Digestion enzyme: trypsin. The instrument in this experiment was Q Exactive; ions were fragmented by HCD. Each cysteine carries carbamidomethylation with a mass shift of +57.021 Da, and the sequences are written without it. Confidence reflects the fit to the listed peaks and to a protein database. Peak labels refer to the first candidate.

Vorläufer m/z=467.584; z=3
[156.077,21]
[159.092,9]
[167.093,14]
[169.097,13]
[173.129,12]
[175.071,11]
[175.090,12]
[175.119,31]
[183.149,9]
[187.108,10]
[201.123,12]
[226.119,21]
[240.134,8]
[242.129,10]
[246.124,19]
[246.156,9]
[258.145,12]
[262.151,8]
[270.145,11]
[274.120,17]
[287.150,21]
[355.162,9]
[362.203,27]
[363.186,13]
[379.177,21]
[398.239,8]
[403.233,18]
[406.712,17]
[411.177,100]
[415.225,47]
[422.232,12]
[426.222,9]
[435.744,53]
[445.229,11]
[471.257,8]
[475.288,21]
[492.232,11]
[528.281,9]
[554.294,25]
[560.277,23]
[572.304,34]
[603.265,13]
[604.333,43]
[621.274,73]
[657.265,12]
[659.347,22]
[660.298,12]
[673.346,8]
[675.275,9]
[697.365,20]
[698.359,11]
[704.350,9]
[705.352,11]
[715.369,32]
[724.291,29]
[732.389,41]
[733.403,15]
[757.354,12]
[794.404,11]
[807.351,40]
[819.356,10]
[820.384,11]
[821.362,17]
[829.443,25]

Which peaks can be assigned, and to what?
* 362.203 = y3 +SQK
* 475.288 = y4 +L
* 604.333 = y5 +E
* 732.389 = y6 +Q
* 829.443 = y7 +P
* 415.225 = y7(2+)
* 175.071 = b2 +SS
* 471.257 = b5 +KPA
* 572.304 = b6 +T
* 258.145 = y2-17
* 715.369 = y6-17
* 406.712 = y7-17(2+)
* 554.294 = b6-18
* 270.145 = internal PAT
* 355.162 = internal PQE
* 398.239 = internal KPAT

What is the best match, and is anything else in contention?
SSKPATPQELSQK
Probability correct: 99%

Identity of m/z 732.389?
The signal at m/z 732.389 is annotated y6: the last 6 residues (QELSQK), charge 1+.

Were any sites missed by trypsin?
No missed cleavages.